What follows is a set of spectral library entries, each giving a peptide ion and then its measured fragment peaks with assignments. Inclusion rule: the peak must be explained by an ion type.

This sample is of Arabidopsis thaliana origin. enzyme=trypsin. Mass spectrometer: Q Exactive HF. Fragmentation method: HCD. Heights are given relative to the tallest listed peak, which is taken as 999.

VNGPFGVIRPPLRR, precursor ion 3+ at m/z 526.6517
155.082 114 internal GP
157.108 72 y1-H2O+
172.072 62 internal NG
175.119 874 y1+
186.124 79 a2+
197.092 164 b2-NH3+
214.118 201 b2+
271.140 81 b3+
319.709 48 y5++
436.607 259 y11+++
454.299 234 y7++
455.613 176 y12+++
503.835 125 y8++
520.976 173 p-NH3+++
523.834 181 y9-NH3++
532.345 845 y9++
597.369 151 y10-NH3++
605.880 742 y10++
638.410 141 y5+
645.894 144 y11-NH3++
654.406 398 y11++
674.406 396 y12-NH3++
682.917 999 y12++
731.426 644 y13-NH3++
739.938 666 y13++
890.571 55 y7-NH3+
ID confidence: 99%